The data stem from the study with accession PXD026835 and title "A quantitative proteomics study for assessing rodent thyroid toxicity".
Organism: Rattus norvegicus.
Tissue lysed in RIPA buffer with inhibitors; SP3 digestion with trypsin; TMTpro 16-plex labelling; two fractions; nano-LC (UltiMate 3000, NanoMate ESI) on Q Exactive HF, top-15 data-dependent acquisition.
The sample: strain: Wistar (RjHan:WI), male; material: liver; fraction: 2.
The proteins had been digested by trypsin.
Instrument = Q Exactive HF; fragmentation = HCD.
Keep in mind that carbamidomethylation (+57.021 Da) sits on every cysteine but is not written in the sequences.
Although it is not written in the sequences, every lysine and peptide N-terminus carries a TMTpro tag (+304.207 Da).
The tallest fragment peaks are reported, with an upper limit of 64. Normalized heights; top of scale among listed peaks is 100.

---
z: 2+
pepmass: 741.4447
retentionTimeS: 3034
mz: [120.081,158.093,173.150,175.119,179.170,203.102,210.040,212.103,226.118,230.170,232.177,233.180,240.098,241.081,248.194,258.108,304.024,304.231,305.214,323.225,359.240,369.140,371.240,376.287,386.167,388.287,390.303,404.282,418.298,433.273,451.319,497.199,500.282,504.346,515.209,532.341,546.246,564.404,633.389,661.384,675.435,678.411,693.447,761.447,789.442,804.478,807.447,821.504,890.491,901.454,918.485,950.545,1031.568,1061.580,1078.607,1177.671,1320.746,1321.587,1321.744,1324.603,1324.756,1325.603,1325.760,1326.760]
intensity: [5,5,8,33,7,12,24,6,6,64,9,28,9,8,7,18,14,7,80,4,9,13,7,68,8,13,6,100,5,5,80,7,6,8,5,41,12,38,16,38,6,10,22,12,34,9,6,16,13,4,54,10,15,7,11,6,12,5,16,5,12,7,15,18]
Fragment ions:
451.319 → y(1) +K
564.404 → y(2) +L
693.447 → y(3) +E
821.504 → y(4) +Q
950.545 → y(5) +E
1078.607 → y(6) +Q
404.282 → b(1) +V
532.341 → b(2) +Q
661.384 → b(3) +E
789.442 → b(4) +Q
918.485 → b(5) +E
1031.568 → b(6) +L
675.435 → y(3)-H2O
804.478 → y(4)-NH3
1061.580 → y(6)-NH3
901.454 → b(5)-NH3
376.287 → a(1)
504.346 → a(2)
633.389 → a(3)
761.447 → a(4)
890.491 → a(5)
240.098 → int(QE-H2O)
258.108 → int(QE)
386.167 → int(QEQ)
515.209 → int(QEQE)
305.214 → intact tag
Rank 1: VQEQELK, 99%
Mods: only the fixed ones
Monoisotopic mass: 1480.8746 Da
Explained intensity: 62%
Cleavages seen: 6 of 6
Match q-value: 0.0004
Neutral mass: 1480.875 Da
Order not shown by the fragments: none